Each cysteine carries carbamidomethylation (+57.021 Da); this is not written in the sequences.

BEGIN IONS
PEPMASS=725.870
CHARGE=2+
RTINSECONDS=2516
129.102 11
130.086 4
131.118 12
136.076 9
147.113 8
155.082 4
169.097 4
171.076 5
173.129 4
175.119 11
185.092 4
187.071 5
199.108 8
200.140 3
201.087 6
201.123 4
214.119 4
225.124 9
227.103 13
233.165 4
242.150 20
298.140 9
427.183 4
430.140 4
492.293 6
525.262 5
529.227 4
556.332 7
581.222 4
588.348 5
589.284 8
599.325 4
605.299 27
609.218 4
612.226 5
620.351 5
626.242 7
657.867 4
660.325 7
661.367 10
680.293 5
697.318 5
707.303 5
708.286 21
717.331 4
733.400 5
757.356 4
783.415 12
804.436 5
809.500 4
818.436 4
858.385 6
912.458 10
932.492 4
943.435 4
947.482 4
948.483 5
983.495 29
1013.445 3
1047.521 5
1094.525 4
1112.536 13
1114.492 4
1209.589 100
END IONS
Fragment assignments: 136.076 -> immonium Y, 175.119 -> y1, 199.108 -> int PE-CO, 201.087 -> int EA, 225.124 -> b2-NH3, 227.103 -> int PE, 242.150 -> b2, 298.140 -> int PEA, 427.183 -> int PEAE, 492.293 -> y4, 605.299 -> y10++, 620.351 -> y5, 660.325 -> y11-H2O++, 783.415 -> y6, 912.458 -> y7, 983.495 -> y8, 1094.525 -> y9-H2O, 1112.536 -> y9, 1209.589 -> y10
Rank 1: IQPEAEYQGFLR (99%)
PTMs: none
Chemical formula: C66H99N17O20
Theoretical neutral mass: 1449.7252 Da
Intensity explained: 56%
Protein: Tyrosine-protein kinase Fes/Fps (FES, P07332)
Species: Homo sapiens
Residues whose order the peaks leave open: I1-Q2, G9-L11

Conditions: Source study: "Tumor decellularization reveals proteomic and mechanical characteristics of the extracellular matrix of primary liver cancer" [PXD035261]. Species sampled: Homo sapiens. The study characterizes the extracellular matrix of primary liver cancers (hepatocellular carcinoma and cholangiocarcinoma) by decellularizing tumor and adjacent liver tissue and profiling the matrix proteome, alongside mechanical testing. Tumor and adjacent non-tumor matrix scaffolds from patients were analyzed by label-free proteomics, some with repeat injections. Cleaved with trypsin. Instrument: Orbitrap Fusion Lumos; fragmentation: HCD.